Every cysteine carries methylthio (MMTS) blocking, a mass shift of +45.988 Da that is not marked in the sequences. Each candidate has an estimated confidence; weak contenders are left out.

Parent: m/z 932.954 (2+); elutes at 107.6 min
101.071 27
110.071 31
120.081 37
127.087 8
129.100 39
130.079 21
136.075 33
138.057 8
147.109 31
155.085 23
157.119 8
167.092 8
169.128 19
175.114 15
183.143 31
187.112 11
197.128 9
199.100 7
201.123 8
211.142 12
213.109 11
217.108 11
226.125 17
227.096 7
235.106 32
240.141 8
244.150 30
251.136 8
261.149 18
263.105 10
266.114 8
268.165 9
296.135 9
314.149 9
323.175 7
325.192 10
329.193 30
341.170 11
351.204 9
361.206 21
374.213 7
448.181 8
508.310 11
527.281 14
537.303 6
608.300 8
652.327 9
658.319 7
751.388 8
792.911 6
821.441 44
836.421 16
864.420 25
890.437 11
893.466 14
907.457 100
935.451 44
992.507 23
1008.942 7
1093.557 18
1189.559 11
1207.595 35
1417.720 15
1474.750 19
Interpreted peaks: 101.07 [immonium Q], 120.08 [immonium F], 235.11 [a2], 263.11 [b2], 268.17 [GPI internal], 448.18 [b4], 508.31 [y4], 652.33 [y12-NH3++], 658.32 [b6], 792.91 [y15-H2O++], 821.44 [y7], 992.51 [y9], 1093.56 [y10], 1207.60 [y11], 1417.72 [y13], 1474.75 [y14]
Match: DFQGPINTGNPSEFTIK, firm
PTMs: none
Elemental formula: C83H125N21O28
Bond coverage: 8 of 16
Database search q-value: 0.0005
Residues the ladder does not order: D1-F2, P5-I6, G9-N10, P11-E13, F14-K17

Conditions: The sample was taken from Campylobacter jejuni subsp. jejuni 81116. Enzyme: trypsin. Mass spectrometer: Q Exactive.